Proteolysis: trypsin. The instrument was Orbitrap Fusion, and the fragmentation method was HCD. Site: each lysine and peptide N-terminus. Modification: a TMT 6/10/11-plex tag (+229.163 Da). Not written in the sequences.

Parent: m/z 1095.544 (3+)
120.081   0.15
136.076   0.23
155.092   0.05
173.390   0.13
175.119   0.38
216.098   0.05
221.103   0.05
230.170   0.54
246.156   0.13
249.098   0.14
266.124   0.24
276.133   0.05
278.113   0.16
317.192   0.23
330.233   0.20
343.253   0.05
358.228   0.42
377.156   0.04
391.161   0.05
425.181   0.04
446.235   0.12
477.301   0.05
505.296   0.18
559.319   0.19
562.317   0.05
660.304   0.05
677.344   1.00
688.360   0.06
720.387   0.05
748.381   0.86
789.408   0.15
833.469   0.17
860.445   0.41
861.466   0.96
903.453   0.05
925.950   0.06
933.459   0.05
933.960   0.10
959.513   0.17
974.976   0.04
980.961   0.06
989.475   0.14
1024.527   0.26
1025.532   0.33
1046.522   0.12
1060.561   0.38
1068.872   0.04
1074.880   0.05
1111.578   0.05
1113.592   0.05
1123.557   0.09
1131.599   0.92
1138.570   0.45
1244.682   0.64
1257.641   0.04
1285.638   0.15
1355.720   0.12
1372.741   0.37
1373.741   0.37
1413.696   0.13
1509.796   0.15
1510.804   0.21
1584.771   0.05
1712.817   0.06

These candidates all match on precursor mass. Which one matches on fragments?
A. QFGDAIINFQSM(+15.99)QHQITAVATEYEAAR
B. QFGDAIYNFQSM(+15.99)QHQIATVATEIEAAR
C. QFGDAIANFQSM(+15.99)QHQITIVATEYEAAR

Pick B, QFGDAIYNFQSM(+15.99)QHQIATVATEIEAAR. A count of matched b and y ions gives 11 for A, 24 for B and 13 for C.

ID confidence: 99%
Identified fragments:
175.12 y1
246.16 y2
317.19 y3
446.24 y4
559.32 y5
688.36 y6
789.41 y7
860.45 y8
959.51 y9
1060.56 y10
1131.60 y11
1244.68 y12
1372.74 y13
1509.80 y14
358.23 b1
505.30 b2
562.32 b3
677.34 b4
748.38 b5
861.47 b6
1024.53 b7
1138.57 b8
1285.64 b9
1413.70 b10
1113.59 y11-H2O
1355.72 y13-NH3
330.23 a1
477.30 a2
720.39 a5
833.47 a6
1257.64 a9
216.10 int(QS)
266.12 int(QH)
276.13 int(FQ)
278.11 int(YN)
391.16 int(FGDA)
425.18 int(YNF)
120.08 F immonium
136.08 Y immonium
230.17 cleaved tag
1373.74 y13 iso1
1510.80 y14 iso1